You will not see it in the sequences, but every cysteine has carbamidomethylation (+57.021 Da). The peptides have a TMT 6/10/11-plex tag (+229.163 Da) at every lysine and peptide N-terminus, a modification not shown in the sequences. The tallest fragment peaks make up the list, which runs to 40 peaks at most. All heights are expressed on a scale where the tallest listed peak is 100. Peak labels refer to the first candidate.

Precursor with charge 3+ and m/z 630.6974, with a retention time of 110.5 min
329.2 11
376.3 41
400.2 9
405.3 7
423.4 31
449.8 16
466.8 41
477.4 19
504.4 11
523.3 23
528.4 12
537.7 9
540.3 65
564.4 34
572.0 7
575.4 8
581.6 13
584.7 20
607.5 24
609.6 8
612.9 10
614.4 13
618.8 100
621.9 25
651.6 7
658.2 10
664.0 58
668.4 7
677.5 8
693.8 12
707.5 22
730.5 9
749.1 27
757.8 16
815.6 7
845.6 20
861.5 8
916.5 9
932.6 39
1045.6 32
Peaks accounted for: 376.3 [y1], 477.4 [y2], 564.4 [y3], 677.5 [y4], 845.6 [y6], 423.4 [y6++], 537.7 [y8++], 504.4 [b2], 916.5 [b6], 1045.6 [b7], 523.3 [b7++], 607.5 [b9++], 664.0 [b10++], 707.5 [b11++], 528.4 [y8-H2O++], 449.8 [b6-H2O++], 749.1 [b12-H2O++], 730.5 [b4 or y5-H2O]
Best match: NCLLSVEPAISTK
Probability correct: 99%
Elemental formula: C77[13C]8H146N18[15N]2O25S; Mass error: +0.3 ppm; Bonds covered: 8 of 12; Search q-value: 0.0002; Source protein: Tubulin--tyrosine ligase (TTL, Q8NG68); Location: 293-305; Species: Homo sapiens; Residues the ladder does not order: N1-C2, L3-S5, P8-A9

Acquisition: Sampled organism(s): Homo sapiens. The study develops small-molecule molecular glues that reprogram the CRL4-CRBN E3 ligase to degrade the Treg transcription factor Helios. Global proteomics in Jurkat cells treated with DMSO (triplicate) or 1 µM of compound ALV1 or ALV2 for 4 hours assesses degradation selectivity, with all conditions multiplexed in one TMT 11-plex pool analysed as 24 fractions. The digesting enzyme was trypsin. Peptides were fragmented with CID and the spectra were recorded on Orbitrap Fusion Lumos. MS2 resolution: low (0.5 m/z tolerance).